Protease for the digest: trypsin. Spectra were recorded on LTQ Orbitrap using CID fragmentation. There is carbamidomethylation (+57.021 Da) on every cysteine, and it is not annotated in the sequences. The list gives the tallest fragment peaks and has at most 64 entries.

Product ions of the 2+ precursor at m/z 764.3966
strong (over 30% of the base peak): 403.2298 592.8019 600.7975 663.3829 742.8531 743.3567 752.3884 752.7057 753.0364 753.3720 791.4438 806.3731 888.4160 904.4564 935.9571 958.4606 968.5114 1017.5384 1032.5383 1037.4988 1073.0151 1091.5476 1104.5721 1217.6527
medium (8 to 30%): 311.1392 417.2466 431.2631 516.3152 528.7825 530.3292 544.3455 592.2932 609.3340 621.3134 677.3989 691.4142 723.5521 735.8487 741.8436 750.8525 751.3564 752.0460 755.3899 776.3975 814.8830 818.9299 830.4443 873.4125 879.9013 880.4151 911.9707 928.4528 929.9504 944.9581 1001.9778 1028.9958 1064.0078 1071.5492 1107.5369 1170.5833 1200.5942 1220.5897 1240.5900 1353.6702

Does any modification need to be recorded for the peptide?
No.

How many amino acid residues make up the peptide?
It contains 12 residues.

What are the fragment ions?
776.3975: y6
904.4564: y7 +Q
1017.5384: y8 +L
1104.5721: y9 +S
1217.6527: y10 +L
609.3340: y10++
311.1392: b2 +FY
1240.5900: b10
1353.6702: b11 +I
1091.5476: b9-H2O
755.3899: precursor-H2O++

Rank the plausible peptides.
FYLSLQDELMIR
Estimated confidence: 0.99
Not ruled out: nothing close

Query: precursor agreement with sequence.
Calculated m/z 764.3974 implies an error of -1.1 ppm.